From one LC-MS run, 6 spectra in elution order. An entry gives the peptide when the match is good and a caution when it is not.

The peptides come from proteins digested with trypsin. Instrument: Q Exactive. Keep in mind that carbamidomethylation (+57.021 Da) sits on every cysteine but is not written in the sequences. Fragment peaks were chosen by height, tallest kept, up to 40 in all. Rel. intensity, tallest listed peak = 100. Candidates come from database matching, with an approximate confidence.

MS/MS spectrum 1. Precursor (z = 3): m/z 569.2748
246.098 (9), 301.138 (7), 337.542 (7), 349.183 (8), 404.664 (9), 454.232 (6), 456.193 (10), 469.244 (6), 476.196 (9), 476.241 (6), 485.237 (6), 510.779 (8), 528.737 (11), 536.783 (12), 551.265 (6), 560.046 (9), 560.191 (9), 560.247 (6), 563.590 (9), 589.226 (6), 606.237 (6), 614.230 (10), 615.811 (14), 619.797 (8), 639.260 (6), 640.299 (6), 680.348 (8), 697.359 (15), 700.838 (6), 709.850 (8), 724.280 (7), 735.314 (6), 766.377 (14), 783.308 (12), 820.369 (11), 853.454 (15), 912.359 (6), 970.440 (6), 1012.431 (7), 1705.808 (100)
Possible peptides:
1. [+27.9949]-FNWYVDGVEVHNAK, low
Peak identities:
246.098 (9) ?, 301.138 (7) ?, 337.542 (7) ?, 349.183 (8) y6^2+, 404.664 (9) ?, 454.232 (6) ?, 456.193 (10) ?, 469.244 (6) y4, 476.196 (9) b3, 476.241 (6) ?, 485.237 (6) ?, 510.779 (8) ?, 528.737 (11) ?, 536.783 (12) ?, 551.265 (6) ?, 560.046 (9) ?, 560.191 (9) ?, 560.247 (6) ?, 563.590 (9) parent-17^3+, 589.226 (6) ?, 606.237 (6) ?, 614.230 (10) ?, 615.811 (14) y11^2+, 619.797 (8) ?, 639.260 (6) b4, 640.299 (6) ?, 680.348 (8) y6-17, 697.359 (15) y6, 700.838 (6) ?, 709.850 (8) ?, 724.280 (7) ?, 735.314 (6) ?, 766.377 (14) ?, 783.308 (12) ?, 820.369 (11) ?, 853.454 (15) y8, 912.359 (6) ?, 970.440 (6) ?, 1012.431 (7) ?, 1705.808 (100) parent

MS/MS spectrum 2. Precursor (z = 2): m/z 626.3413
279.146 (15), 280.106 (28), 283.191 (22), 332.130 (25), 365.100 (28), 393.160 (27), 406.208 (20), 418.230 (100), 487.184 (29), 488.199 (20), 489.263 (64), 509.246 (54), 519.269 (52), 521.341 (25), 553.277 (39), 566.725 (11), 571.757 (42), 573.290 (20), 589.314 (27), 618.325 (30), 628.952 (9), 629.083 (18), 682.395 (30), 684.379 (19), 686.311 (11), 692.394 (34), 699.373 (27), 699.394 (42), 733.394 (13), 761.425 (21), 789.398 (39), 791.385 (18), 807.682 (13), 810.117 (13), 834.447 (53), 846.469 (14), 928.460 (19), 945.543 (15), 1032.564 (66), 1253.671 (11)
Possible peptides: no confident match

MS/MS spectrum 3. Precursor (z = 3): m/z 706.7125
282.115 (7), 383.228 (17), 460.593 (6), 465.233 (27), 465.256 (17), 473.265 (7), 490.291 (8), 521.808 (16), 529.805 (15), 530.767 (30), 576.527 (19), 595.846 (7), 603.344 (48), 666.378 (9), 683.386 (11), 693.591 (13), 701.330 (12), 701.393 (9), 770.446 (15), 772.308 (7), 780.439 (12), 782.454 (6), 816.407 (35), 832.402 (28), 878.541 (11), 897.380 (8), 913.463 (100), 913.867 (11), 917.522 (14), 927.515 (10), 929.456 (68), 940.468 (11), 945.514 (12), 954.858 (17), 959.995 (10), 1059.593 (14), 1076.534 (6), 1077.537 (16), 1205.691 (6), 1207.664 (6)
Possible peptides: not identified

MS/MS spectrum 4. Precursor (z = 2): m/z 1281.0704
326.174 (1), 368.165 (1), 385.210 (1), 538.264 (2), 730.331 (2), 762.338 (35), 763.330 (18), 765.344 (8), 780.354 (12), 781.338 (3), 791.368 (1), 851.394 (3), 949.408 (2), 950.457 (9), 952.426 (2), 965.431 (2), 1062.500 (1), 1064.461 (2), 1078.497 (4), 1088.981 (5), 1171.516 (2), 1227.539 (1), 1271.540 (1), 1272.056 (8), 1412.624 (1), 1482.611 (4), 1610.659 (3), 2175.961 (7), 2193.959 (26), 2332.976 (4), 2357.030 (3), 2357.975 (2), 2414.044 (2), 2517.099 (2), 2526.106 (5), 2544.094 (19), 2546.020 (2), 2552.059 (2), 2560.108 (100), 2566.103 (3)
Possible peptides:
1. GFYPSDISVEWESNGQPEN[+0.9840]NYK, very low
2. GFYPSDISVEWESN[+0.9840]GQPENNYK, very low
3. GFYPSDISVEWESNGQPENN[+0.9840]YK, very low
Peak identities for the first candidate:
326.174 (1) ?, 368.165 (1) b3, 385.210 (1) ?, 538.264 (2) ?, 730.331 (2) ?, 762.338 (35) b7-18, 763.330 (18) ?, 765.344 (8) y6, 780.354 (12) b7, 781.338 (3) ?, 791.368 (1) ?, 851.394 (3) ?, 949.408 (2) ?, 950.457 (9) ?, 952.426 (2) ?, 965.431 (2) ?, 1062.500 (1) ?, 1064.461 (2) y9, 1078.497 (4) ?, 1088.981 (5) y19-17^2+, 1171.516 (2) ?, 1227.539 (1) ?, 1271.540 (1) ?, 1272.056 (8) parent-18^2+, 1412.624 (1) ?, 1482.611 (4) ?, 1610.659 (3) ?, 2175.961 (7) y19-18, 2193.959 (26) y19, 2332.976 (4) ?, 2357.030 (3) y20, 2357.975 (2) ?, 2414.044 (2) ?, 2517.099 (2) ?, 2526.106 (5) ?, 2544.094 (19) ?, 2546.020 (2) ?, 2552.059 (2) ?, 2560.108 (100) ?, 2566.103 (3) ?

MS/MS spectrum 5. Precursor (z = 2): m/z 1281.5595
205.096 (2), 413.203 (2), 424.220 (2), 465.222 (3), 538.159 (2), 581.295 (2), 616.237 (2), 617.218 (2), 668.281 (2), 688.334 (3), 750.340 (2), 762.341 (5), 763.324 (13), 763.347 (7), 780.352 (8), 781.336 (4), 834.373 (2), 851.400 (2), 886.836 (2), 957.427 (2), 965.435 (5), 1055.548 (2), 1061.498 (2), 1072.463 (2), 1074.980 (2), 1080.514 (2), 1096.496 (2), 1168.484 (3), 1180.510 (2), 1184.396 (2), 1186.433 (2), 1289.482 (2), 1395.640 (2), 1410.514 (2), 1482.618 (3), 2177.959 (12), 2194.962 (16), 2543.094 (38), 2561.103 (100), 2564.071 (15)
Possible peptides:
1. GFYPSDISVEWESN[+0.9840]GQPEN[+0.9840]NYK, low
2. GFYPSDISVEWESNGQPEN[+0.9840]NYK picked at isotope +1, very low
Peak identities for the first candidate:
205.096 (2) b2, 413.203 (2) ?, 424.220 (2) y3, 465.222 (3) b4, 538.159 (2) ?, 581.295 (2) ?, 616.237 (2) ?, 617.218 (2) ?, 668.281 (2) y5, 688.334 (3) ?, 750.340 (2) ?, 762.341 (5) b7-18, 763.324 (13) ?, 763.347 (7) ?, 780.352 (8) b7, 781.336 (4) ?, 834.373 (2) ?, 851.400 (2) ?, 886.836 (2) ?, 957.427 (2) ?, 965.435 (5) ?, 1055.548 (2) ?, 1061.498 (2) ?, 1072.463 (2) ?, 1074.980 (2) ?, 1080.514 (2) ?, 1096.496 (2) ?, 1168.484 (3) ?, 1180.510 (2) ?, 1184.396 (2) ?, 1186.433 (2) ?, 1289.482 (2) ?, 1395.640 (2) ?, 1410.514 (2) ?, 1482.618 (3) ?, 2177.959 (12) ?, 2194.962 (16) y19, 2543.094 (38) ?, 2561.103 (100) ?, 2564.071 (15) ?

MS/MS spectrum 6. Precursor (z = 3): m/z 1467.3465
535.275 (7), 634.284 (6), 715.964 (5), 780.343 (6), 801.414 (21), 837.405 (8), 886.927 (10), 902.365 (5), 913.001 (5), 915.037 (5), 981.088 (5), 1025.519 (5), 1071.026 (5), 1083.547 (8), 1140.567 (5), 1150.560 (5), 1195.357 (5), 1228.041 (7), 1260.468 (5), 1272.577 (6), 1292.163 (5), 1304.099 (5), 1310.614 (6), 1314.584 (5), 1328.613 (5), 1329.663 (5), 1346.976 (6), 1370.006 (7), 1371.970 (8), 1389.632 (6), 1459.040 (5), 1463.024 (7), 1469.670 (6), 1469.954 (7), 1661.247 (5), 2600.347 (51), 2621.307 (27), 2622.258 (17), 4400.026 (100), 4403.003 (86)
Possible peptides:
1. GFYPSDIAVEWESNGQPENN[+0.9840]YKTTPPVLDSDGSFFLYSK, very low
2. GFYPSDIAVEWESNGQPEN[+0.9840]NYKTTPPVLDSDGSFFLYSK, very low
Peak identities for the first candidate:
535.275 (7) ?, 634.284 (6) ?, 715.964 (5) ?, 780.343 (6) b7, 801.414 (21) ?, 837.405 (8) ?, 886.927 (10) y16^2+, 902.365 (5) ?, 913.001 (5) ?, 915.037 (5) ?, 981.088 (5) ?, 1025.519 (5) ?, 1071.026 (5) ?, 1083.547 (8) ?, 1140.567 (5) y20^2+, 1150.560 (5) y10, 1195.357 (5) ?, 1228.041 (7) ?, 1260.468 (5) ?, 1272.577 (6) ?, 1292.163 (5) ?, 1304.099 (5) ?, 1310.614 (6) y23^2+, 1314.584 (5) b23^2+, 1328.613 (5) ?, 1329.663 (5) ?, 1346.976 (6) ?, 1370.006 (7) ?, 1371.970 (8) ?, 1389.632 (6) ?, 1459.040 (5) ?, 1463.024 (7) ?, 1469.670 (6) ?, 1469.954 (7) ?, 1661.247 (5) y29^2+, 2600.347 (51) ?, 2621.307 (27) ?, 2622.258 (17) ?, 4400.026 (100) ?, 4403.003 (86) ?